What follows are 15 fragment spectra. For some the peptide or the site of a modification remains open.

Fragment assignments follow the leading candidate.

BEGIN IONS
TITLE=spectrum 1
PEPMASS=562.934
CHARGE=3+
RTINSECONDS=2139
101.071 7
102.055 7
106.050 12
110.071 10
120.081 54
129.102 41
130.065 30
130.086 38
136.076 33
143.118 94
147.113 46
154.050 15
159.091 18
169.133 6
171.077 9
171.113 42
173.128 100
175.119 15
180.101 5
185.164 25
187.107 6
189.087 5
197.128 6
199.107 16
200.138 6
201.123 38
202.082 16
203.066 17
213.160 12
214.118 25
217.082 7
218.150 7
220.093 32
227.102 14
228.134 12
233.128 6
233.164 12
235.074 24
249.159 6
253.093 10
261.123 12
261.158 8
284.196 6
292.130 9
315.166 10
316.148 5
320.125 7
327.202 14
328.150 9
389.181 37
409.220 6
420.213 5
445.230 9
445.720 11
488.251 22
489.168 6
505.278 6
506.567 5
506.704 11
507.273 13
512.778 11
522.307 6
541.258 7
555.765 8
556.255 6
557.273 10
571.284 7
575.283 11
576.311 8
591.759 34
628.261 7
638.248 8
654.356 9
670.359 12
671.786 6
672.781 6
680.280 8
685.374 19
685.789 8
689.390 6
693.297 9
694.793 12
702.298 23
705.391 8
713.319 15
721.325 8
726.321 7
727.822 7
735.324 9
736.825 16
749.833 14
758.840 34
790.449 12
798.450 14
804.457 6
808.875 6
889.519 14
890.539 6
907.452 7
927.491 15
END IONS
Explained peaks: 147.113: y1, 218.150: y2, 505.278: y4, 702.298: y12 2+, 758.840: y13 2+, 171.113: b2, 284.196: b3, 129.102: y1-H2O, 130.086: y1-NH3, 200.138: y2-H2O, 201.123: y2-NH3, 488.251: y4-NH3, 506.704: y9-NH3 2+, 693.297: y12-H2O 2+, 749.833: y13-H2O 2+, 143.118: a2, 101.071: Q immonium, 136.076: Y immonium, 159.091: W immonium
Proposed sequence: AVIYNPATQADWTAK, carrying a potassium ion in place of a proton (+37.956 Da) at an undetermined site (35%)

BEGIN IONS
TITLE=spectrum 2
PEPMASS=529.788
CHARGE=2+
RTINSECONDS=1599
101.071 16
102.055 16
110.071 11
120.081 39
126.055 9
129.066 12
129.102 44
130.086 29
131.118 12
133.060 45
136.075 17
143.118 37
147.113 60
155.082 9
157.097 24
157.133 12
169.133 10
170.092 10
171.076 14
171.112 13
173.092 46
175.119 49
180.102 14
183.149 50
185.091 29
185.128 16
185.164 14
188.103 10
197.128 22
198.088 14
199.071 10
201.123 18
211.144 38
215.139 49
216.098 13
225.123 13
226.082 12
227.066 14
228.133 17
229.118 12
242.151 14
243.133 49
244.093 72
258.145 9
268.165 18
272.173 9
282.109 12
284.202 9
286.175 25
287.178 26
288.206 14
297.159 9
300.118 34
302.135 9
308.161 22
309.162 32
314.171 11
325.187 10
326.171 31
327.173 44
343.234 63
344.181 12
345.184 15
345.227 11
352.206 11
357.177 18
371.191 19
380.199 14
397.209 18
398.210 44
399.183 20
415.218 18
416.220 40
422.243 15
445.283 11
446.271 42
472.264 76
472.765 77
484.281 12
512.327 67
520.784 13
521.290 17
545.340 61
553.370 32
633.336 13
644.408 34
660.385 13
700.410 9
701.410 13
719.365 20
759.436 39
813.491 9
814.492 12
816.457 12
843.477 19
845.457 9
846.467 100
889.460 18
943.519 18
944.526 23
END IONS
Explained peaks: 147.113: y1, 633.336: y5, 843.477: y7, 422.243: y7 2+, 216.098: b2, 129.102: y1-H2O, 130.086: y1-NH3, 198.088: b2-H2O, 199.071: b2-NH3, 188.103: a2, 520.784: prec-H2O 2+, 521.290: prec-H2O 2+ isotope
Proposed sequence: TNPLNLC[Carbamidomethyl]VK (25%)

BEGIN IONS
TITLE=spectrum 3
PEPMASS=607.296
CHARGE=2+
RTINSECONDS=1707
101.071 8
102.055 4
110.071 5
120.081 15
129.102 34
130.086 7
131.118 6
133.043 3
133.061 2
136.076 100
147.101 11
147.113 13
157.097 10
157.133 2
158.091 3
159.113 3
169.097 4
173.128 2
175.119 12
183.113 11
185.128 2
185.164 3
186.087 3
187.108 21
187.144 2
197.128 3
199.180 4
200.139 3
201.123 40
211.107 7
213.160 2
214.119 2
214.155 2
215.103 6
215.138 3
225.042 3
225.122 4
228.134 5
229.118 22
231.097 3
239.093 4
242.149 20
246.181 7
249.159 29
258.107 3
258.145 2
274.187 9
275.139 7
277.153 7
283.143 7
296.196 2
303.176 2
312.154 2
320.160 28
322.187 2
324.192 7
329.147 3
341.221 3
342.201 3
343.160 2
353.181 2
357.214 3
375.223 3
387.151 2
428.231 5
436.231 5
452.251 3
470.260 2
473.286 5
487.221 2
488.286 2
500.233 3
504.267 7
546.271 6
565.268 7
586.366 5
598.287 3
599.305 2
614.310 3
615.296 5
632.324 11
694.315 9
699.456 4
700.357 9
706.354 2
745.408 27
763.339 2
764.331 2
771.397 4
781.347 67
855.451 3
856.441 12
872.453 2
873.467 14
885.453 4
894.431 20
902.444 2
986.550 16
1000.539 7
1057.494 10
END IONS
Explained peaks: 175.119: y1, 322.187: y2, 436.231: y3, 565.268: y4, 694.315: y5, 781.347: y6, 894.431: y7, 1057.494: y8, 157.097: b2, 320.160: b3, 158.091: y1-NH3, 763.339: y6-H2O, 129.102: a2, 598.287: prec-H2O 2+, 102.055: E immonium, 120.081: F immonium, 136.076: Y immonium
Proposed sequence: GVYISEENFR (99%)
PTMs: none

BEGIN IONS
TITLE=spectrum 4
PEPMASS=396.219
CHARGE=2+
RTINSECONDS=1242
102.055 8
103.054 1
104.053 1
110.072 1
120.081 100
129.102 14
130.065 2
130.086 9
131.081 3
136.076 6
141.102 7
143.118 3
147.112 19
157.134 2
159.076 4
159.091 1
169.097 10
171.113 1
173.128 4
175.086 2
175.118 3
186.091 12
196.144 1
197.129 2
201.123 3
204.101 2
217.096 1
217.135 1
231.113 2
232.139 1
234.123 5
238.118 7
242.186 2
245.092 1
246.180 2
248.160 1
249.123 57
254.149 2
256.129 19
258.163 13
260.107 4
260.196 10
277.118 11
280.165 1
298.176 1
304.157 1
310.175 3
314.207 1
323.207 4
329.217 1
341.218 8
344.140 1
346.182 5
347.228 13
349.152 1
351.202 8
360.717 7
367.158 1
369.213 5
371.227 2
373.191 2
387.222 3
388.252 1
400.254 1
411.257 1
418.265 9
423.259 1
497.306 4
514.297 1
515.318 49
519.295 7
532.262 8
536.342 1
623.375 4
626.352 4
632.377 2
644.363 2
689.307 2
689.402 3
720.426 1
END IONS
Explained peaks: 147.112: y1, 260.196: y2, 347.228: y3, 418.265: y4, 515.318: y5, 258.163: y5 2+, 644.363: y6, 277.118: b2, 129.102: y1-H2O, 130.086: y1-NH3, 242.186: y2-H2O, 329.217: y3-H2O, 400.254: y4-H2O, 201.123: y4-NH3 2+, 497.306: y5-H2O, 626.352: y6-H2O, 249.123: a2, 131.081: int(AS-CO), 141.102: int(PA-CO), 159.076: int(AS), 169.097: int(PA), 238.118: int(PAS-H2O), 256.129: int(PAS), 369.213: int(PASL), 102.055: E immonium, 120.081: F immonium
Proposed sequence: FEPASLK (99%)
PTMs: none

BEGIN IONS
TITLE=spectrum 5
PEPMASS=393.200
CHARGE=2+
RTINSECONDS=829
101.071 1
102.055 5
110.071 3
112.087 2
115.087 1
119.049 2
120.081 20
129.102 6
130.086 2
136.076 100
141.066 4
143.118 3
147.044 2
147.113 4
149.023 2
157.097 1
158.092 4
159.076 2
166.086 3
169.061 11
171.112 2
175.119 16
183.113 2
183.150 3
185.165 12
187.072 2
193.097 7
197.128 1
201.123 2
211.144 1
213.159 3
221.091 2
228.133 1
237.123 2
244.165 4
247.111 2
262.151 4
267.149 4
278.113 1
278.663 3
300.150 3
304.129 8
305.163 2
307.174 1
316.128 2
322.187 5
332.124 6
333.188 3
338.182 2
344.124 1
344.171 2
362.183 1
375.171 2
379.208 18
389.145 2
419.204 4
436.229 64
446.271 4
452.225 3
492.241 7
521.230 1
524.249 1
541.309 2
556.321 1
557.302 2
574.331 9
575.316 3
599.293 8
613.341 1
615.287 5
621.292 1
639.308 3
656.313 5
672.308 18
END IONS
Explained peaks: 175.119: y1, 262.151: y2, 333.188: y3, 615.287: y5, 672.308: y6, 171.112: b2, 300.150: b3, 524.249: b5, 158.092: y1-NH3, 143.118: a2, 102.055: E immonium, 110.071: H immonium, 112.087: R-NH3 immonium
Proposed sequence: LGEH[Oxidation]ASR (40%)

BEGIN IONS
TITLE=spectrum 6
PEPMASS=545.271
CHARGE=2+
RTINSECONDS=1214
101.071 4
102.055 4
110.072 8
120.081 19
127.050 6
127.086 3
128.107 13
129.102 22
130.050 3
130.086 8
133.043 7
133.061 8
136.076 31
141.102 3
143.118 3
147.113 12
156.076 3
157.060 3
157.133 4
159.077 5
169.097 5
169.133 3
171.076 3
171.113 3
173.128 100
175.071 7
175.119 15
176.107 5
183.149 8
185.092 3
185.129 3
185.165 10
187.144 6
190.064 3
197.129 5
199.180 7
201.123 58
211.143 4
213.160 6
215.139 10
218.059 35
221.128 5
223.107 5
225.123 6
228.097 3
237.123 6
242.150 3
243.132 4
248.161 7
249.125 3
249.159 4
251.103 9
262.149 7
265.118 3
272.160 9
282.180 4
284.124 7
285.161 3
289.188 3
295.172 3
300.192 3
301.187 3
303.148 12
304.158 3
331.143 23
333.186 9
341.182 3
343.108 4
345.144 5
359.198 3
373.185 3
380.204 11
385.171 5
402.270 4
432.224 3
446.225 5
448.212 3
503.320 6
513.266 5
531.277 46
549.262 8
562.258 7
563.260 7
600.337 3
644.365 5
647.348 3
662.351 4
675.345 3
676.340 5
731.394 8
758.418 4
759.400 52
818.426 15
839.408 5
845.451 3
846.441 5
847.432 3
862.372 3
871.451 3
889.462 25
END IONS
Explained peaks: 175.119: y1, 333.186: y3, 448.212: y4, 549.262: y5, 662.351: y6, 759.400: y7, 380.204: y7 2+, 218.059: b2, 331.143: b3, 133.043: a1, 190.064: a2, 303.148: a3
Proposed sequence: C[Carbamidomethyl]GIPITDTGR (99%)
PTMs: carbamidomethylation on C1

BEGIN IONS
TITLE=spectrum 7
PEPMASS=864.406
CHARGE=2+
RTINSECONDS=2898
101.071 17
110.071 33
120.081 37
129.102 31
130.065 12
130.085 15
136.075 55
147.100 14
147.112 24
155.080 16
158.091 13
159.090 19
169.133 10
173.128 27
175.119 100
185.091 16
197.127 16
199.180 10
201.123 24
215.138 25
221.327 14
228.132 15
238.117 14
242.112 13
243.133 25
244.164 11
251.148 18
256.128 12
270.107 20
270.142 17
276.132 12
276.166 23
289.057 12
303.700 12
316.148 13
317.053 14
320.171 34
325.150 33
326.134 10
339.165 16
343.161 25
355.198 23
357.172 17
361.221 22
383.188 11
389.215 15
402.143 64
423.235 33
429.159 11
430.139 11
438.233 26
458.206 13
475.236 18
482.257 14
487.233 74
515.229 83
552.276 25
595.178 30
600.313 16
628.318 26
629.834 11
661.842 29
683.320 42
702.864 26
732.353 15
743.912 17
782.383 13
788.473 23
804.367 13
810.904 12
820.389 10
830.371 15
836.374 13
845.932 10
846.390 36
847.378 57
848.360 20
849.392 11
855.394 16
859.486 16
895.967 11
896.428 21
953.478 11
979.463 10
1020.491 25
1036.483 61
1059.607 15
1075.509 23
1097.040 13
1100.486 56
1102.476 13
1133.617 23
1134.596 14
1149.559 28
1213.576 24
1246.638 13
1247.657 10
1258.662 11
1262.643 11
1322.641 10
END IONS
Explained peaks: 175.119: y1, 276.166: y2, 423.235: y3, 552.276: y4, 683.320: y5, 782.383: y6, 896.428: y7, 1100.486: y9, 1213.576: y10, 732.353: y12 2+, 402.143: b3, 515.229: b4, 628.318: b5, 158.091: y1-NH3, 979.463: y8-CH4SO, 1036.483: y9-CH4SO, 487.233: a4, 600.313: a5, 855.394: prec-H2O 2+, 110.071: H immonium, 120.081: F immonium
Proposed sequence: LC[Trioxidation]HLLGM[Oxidation]NVMEFTR (90%)
PTMs: trioxidation on C2 and oxidation on M7

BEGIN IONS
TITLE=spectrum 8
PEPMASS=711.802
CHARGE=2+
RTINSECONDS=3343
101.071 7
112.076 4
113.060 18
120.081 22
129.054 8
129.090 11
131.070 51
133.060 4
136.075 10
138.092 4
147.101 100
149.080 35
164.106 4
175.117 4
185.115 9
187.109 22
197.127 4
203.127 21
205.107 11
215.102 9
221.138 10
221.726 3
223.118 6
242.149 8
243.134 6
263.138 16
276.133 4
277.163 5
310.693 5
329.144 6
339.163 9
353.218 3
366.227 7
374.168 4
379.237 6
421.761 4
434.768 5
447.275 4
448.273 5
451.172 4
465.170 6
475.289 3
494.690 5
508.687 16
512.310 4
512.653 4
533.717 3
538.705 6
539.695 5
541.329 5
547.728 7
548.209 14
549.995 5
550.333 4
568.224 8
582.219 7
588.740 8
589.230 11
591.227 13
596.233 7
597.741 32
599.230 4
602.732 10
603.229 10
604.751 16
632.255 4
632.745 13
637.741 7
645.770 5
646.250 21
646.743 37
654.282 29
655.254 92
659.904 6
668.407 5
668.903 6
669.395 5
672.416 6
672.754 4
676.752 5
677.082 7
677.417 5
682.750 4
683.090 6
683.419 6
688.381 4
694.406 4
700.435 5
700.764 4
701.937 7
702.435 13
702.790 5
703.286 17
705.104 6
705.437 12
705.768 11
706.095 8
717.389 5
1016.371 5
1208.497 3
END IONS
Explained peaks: no assignments
Proposed sequence: none found

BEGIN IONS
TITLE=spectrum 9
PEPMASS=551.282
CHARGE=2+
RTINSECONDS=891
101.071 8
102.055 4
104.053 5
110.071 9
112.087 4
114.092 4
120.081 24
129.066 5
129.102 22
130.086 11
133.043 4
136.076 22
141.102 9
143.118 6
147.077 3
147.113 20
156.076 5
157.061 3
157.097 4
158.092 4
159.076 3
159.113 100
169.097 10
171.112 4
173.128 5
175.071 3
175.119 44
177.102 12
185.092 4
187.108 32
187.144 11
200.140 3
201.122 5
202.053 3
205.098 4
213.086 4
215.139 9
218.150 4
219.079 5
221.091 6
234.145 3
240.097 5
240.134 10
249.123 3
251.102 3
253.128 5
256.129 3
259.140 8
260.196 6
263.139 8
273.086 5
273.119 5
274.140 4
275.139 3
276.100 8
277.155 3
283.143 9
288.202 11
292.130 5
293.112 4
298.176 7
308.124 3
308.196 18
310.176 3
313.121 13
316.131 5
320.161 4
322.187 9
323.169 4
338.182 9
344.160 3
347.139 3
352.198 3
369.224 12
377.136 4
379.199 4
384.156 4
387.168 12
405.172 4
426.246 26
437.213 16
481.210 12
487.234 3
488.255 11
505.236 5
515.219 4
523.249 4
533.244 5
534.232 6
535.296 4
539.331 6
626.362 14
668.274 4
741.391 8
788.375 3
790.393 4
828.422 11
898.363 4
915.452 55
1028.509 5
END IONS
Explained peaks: 175.119: y1, 369.224: y3, 426.246: y4, 539.331: y5, 626.362: y6, 741.391: y7, 828.422: y8, 915.452: y9, 187.108: b2, 274.140: b3, 158.092: y1-NH3, 352.198: y3-NH3, 169.097: b2-H2O, 256.129: b3-H2O, 159.113: a2, 112.087: R-NH3 immonium
Proposed sequence: SVSSDSLGPPR (99%)
PTMs: none

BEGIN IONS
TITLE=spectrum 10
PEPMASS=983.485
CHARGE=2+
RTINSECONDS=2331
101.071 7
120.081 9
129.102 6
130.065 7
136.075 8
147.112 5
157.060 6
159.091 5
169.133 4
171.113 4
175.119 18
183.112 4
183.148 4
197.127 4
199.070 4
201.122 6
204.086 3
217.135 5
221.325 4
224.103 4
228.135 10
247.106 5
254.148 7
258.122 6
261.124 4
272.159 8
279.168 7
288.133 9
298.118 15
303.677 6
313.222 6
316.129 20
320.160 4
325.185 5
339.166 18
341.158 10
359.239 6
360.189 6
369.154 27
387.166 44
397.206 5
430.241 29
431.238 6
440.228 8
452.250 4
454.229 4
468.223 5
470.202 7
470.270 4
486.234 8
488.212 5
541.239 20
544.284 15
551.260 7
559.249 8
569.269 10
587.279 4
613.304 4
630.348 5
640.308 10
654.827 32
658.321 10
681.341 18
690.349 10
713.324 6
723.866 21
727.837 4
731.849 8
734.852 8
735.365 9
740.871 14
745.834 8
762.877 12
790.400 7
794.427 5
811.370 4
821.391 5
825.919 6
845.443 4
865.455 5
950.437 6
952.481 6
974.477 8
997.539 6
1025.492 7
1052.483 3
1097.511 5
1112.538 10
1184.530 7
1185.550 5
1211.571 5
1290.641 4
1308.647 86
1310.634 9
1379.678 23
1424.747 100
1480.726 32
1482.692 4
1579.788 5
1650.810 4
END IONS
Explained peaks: 175.119: y1, 430.241: y4, 544.284: y5, 681.341: y6, 794.427: y7, 865.455: y8, 952.481: y9, 1112.538: y10, 1308.647: y12, 654.827: y12 2+, 1379.678: y13, 690.349: y13 2+, 1480.726: y14, 740.871: y14 2+, 1579.788: y15, 790.400: y15 2+, 1650.810: y16, 825.919: y16 2+, 316.129: b2, 387.166: b3, 486.234: b4, 587.279: b5, 658.321: b6, 1290.641: y12-H2O, 298.118: b2-H2O, 369.154: b3-H2O, 468.223: b4-H2O, 569.269: b5-H2O, 640.308: b6-H2O, 288.133: a2, 974.477: prec-H2O 2+, 169.133: int(PV-CO), 171.113: int(AV), 183.112: int(VT-H2O), 197.127: int(PV), 201.122: int(VT), 254.148: int(AVT-H2O), 258.122: int(WA), 272.159: int(AVT), 159.091: W immonium
Proposed sequence: EWAVTAPVC[Carbamidomethyl]SAIHNPTGR (99%)
PTMs: carbamidomethylation on C9

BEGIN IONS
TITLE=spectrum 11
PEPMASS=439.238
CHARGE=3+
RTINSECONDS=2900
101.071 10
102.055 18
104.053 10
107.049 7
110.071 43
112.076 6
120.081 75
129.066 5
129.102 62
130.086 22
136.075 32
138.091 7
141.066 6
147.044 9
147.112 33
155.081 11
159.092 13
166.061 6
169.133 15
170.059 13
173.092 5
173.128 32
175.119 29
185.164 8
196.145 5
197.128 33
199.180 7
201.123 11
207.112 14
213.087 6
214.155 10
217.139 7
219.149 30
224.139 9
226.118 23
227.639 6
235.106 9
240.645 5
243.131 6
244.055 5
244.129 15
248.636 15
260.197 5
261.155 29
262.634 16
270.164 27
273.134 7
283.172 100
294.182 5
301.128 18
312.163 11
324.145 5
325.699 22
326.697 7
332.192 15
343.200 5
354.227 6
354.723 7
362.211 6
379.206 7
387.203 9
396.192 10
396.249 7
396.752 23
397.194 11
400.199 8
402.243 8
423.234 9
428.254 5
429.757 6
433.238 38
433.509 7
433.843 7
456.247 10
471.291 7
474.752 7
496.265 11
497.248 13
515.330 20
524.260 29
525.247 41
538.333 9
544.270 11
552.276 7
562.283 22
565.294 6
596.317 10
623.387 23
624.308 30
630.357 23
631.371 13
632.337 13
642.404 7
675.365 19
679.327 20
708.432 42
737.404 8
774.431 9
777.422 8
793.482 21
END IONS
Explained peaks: 147.112: y1, 261.155: y2, 332.192: y3, 433.238: y4, 562.283: y5, 675.365: y6, 774.431: y7, 456.247: y8 2+, 129.102: y1-H2O, 130.086: y1-NH3, 244.129: y2-NH3, 544.270: y5-H2O, 273.134: y5-NH3 2+, 379.206: y7-NH3 2+, 224.139: b2-H2O, 387.203: b3-H2O, 524.260: b4-H2O, 525.247: b4-NH3, 262.634: b4-H2O 2+, 624.308: b5-NH3, 312.163: b5-H2O 2+, 737.404: b6-NH3, 101.071: a1, 214.155: a2, 400.199: int(YHV), 102.055: E immonium, 110.071: H immonium, 136.075: Y immonium
Proposed sequence: QLYHVLETANK (99%)
PTMs: none

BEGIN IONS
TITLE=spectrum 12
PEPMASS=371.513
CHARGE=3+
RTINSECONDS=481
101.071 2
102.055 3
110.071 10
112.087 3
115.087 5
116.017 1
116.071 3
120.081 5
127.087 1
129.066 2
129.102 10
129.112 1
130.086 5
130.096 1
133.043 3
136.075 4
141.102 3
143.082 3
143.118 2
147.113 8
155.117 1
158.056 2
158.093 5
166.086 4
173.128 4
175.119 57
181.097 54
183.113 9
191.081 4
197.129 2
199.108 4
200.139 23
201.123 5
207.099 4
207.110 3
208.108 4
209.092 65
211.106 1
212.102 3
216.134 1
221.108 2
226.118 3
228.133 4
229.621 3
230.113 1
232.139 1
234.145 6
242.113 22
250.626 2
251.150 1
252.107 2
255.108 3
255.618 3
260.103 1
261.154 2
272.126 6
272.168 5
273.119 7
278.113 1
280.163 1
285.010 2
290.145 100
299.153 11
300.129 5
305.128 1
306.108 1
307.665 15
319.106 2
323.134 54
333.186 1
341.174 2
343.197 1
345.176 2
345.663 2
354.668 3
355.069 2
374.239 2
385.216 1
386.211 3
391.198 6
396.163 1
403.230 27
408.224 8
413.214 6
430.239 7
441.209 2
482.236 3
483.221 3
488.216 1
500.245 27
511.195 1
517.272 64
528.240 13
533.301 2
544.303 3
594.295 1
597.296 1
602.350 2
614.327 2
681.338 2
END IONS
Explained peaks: 175.119: y1, 232.139: y2, 333.186: y3, 430.239: y4, 681.338: y6, 341.174: y6 2+, 319.106: b3, 158.093: y1-NH3, 413.214: y4-NH3, 207.110: y4-NH3 2+, 133.043: a1, 110.071: H immonium, 112.087: R-NH3 immonium, 129.112: R immonium
Proposed sequence: C[Carbamidomethyl]SAIHNPTGR (45%)

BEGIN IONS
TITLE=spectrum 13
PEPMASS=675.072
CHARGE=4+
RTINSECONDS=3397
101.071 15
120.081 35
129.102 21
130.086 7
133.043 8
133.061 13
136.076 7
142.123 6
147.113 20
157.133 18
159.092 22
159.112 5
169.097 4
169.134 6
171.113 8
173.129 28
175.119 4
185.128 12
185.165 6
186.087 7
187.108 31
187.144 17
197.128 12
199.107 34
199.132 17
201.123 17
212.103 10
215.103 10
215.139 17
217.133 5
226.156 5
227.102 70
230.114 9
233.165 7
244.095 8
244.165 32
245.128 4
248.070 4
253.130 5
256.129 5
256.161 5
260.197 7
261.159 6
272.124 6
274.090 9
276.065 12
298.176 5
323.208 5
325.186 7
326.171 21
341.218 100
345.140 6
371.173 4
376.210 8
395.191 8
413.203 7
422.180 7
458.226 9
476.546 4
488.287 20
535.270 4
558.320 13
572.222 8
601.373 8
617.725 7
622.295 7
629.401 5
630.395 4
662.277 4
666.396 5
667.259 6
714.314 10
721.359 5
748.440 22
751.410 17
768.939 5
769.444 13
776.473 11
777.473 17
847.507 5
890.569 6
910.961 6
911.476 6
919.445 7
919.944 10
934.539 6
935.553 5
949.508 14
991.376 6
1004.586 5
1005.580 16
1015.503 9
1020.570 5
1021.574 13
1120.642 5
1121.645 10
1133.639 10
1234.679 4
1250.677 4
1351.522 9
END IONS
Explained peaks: 147.113: y1, 244.165: y2, 341.218: y3, 171.113: y3 2+, 488.287: y4, 601.373: y5, 748.440: y6, 847.507: y7, 934.539: y8, 1021.574: y9, 1120.642: y10, 276.065: b2, 991.376: b8, 1351.522: b11, 129.102: y1-H2O, 130.086: y1-NH3, 226.156: y2-H2O, 323.208: y3-H2O, 617.725: b10-H2O 2+, 667.259: b11-H2O 2+, 248.070: a2, 298.176: int(TVP), 326.171: int(VPE), 371.173: int(PC[Carbamidomethyl]I), 413.203: int(PEVS), 120.081: F immonium, 133.043: C(cam) immonium
Proposed sequence: DC[Carbamidomethyl]GC[Carbamidomethyl]KPC[Carbamidomethyl]IC[Carbamidomethyl]TVPEVSSVFIFPPK (99%)
PTMs: carbamidomethylation on C2, carbamidomethylation on C4, carbamidomethylation on C7 and carbamidomethylation on C9

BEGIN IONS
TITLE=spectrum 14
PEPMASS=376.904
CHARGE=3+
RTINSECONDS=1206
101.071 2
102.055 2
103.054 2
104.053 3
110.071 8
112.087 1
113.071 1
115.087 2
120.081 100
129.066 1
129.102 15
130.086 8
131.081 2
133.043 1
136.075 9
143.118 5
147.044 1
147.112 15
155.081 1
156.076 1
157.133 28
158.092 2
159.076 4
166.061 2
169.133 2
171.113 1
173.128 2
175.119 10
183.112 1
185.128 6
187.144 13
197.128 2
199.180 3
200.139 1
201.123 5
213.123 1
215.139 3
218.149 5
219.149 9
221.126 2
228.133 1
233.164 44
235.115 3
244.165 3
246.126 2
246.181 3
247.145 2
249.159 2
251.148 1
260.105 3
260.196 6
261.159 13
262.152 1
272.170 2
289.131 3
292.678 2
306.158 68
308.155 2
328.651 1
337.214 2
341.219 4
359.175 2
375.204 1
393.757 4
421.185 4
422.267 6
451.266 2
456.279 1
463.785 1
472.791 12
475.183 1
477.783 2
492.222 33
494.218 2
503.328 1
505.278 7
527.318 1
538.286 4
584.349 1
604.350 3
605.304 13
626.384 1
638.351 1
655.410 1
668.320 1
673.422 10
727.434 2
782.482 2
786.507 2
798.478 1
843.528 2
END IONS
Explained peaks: 147.112: y1, 673.422: y7, 337.214: y7 2+, 786.507: y8, 393.757: y8 2+, 843.528: y9, 422.267: y9 2+, 129.066: b2, 129.102: y1-H2O, 130.086: y1-NH3, 655.410: y7-H2O, 101.071: a2, 112.087: R-NH3 immonium
Proposed sequence: AGRGLGLSIVGK selected as M+1 (55%)

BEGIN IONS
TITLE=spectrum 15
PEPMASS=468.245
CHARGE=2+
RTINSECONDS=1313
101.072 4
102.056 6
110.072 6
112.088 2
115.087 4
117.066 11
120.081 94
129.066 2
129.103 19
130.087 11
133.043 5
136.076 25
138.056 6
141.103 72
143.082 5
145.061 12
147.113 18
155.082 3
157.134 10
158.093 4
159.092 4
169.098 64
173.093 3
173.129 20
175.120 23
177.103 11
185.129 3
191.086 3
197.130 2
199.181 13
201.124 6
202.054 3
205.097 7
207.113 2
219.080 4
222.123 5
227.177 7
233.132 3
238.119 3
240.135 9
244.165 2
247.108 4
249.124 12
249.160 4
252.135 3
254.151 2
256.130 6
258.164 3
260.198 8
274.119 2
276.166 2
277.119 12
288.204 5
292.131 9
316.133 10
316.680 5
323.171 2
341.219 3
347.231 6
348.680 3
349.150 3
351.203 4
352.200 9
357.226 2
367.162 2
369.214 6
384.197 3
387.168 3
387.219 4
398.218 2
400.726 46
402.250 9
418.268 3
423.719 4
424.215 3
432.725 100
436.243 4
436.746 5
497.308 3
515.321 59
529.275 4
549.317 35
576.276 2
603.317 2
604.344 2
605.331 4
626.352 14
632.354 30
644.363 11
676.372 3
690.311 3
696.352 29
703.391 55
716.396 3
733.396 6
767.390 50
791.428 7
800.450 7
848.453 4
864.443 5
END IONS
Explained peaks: no assignments
Proposed sequence: none found

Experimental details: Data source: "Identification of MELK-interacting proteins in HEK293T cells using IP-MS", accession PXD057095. The sample comes from Homo sapiens. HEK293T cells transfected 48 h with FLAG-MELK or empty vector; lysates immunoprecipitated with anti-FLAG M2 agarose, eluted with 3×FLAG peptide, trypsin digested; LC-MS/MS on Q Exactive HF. Recorded for this sample: strain: HEK293T; material: cell lysate; extract: anti-FLAG immunoprecipitate, 3×FLAG peptide eluate; time: 48 h after transfection. Digestion enzyme: trypsin. Fragmentation: HCD; instrument: Q Exactive HF.